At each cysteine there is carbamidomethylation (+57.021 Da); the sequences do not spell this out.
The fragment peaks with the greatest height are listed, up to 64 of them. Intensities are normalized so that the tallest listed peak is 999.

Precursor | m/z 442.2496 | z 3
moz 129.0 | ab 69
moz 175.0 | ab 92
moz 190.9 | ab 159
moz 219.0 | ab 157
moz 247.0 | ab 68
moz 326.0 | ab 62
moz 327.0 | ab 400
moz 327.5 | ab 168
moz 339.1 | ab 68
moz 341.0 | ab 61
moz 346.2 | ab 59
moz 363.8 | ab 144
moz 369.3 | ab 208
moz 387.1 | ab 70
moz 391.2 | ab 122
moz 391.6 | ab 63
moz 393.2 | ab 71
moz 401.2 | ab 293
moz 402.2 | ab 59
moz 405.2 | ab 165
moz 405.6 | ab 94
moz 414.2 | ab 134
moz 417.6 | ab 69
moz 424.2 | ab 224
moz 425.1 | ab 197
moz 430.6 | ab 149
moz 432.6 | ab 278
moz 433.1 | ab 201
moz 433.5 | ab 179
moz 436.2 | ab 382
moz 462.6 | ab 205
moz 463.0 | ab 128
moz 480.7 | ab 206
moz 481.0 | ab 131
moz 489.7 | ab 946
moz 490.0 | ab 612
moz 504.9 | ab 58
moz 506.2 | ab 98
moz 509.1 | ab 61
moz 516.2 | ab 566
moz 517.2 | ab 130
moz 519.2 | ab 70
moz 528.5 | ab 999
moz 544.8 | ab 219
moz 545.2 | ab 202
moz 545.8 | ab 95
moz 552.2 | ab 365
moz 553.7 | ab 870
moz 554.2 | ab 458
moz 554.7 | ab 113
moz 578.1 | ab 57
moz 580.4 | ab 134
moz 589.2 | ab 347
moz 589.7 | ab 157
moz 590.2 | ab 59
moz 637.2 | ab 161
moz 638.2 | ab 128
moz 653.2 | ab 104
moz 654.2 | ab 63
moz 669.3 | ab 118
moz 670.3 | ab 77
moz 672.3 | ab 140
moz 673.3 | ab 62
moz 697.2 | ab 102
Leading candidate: FAKPLDHDLIR 0.99
PTMs: none
Formula: C61H97N17O16
Theoretical neutral mass: 1323.7299 Da
Error: -2.2 ppm
Explained intensity: 39%
Bond coverage: 8 of 10
Explained peaks: 175.0 is y1 +R; 401.2 is y3 +LI; 516.2 is y4 +D; 653.2 is y5 +H; 489.7 is y8^2 +PLD; 553.7 is y9^2 +K; 589.2 is y10^2 +A; 219.0 is b2 +FA; 672.3 is b6; 405.2 is b7^2 +H; 462.6 is b8^2 +D; 519.2 is b9^2 +L; 327.0 is y8^3 or y5^2; 436.2 is prec-H2O^3; 402.2 is y3 isotope; 517.2 is y4 isotope; 673.3 is b6 isotope

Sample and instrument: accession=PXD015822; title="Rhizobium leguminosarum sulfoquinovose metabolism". The sample analysed here came from Rhizobium cf. leguminosarum. Experimental condition: material: whole cell lysate; treatment: sulfoquinovose. For digestion, trypsin was used. Peptides were fragmented with CID and the spectra were recorded on LTQ Orbitrap Elite. Low-resolution MS/MS; allow 0.5 m/z on fragment masses.